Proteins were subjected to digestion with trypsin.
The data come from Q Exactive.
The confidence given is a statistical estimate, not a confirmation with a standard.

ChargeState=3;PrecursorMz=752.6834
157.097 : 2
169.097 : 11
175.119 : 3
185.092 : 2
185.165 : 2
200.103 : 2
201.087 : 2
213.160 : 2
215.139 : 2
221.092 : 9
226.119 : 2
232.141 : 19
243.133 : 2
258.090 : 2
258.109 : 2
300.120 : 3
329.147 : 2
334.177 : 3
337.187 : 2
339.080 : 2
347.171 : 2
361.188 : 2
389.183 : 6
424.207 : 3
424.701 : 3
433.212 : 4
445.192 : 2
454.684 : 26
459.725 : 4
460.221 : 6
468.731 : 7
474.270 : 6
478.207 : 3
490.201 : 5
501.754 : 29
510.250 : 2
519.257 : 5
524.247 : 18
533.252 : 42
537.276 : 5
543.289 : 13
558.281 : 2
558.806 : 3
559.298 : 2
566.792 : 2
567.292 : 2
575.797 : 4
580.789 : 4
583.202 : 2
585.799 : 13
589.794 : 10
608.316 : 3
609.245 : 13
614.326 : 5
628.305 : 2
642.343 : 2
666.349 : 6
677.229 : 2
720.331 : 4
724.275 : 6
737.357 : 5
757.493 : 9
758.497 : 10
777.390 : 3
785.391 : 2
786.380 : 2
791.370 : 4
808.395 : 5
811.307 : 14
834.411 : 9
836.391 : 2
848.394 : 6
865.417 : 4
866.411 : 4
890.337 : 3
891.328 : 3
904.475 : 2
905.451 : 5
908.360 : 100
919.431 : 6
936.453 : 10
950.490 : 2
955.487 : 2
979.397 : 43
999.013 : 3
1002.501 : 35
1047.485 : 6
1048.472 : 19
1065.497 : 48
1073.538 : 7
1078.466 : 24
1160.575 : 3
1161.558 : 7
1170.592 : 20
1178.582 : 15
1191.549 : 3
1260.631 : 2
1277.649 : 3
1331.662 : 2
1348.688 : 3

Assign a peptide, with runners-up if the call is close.
  QALSHAEAGAEIVAPSDMMDGR (secure, 99%)

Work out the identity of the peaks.
908.36: y8; 1065.50: b11; 979.40: y9; 533.25: b11^2; 454.68: y8^2; 1078.47: y10; 232.14: y2; 1048.47: b11-NH3; 524.25: b11-H2O^2; 1178.58: b12; 811.31: y7; 609.25: y5; 169.10: int AP; 589.79: b12^2; 936.45: b10; 1161.56: b12-NH3; 468.73: b10^2; 919.43: b10-NH3; 460.22: b10-NH3^2; 848.39: b9-NH3; 724.28: y6; 1047.49: b11-H2O; 490.20: y9^2; 808.40: b8; 737.36: b7; 537.28: b5; 459.73: b10-H2O^2; 791.37: b8-NH3; 433.21: b9^2; 720.33: b7-NH3; 580.79: b12-H2O^2; 865.42: b9; 175.12: y1; 1277.65: b13; 1191.55: y11; 300.12: int PSD; 1348.69: b14; 478.21: y4; 424.70: b9-NH3^2; 608.32: b6; 1160.58: b12-H2O; 424.21: b9-H2O^2; 891.33: y8-NH3; 201.09: int AE; 213.16: int IV; 185.09: int PS; 185.17: int IV-CO; 1260.63: b13-NH3; 1331.66: b14-NH3; 215.14: int EI-CO; 200.10: b2; 157.10: int PS-CO; 243.13: int EI; 329.15: int AEAG; 677.23: int PSDMMD; 347.17: y3; 258.11: int EAG

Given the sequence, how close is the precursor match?
Calc. m/z 752.6843, error -1.2 ppm.

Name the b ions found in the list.
b2, b5, b6, b7, b8, b9, b10, b11, b12, b13 and b14.

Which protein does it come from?
Delta-aminolevulinic acid dehydratase (hemB, A0A6L9JMR6), residues 159 to 180.

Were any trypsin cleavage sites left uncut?
No site was missed.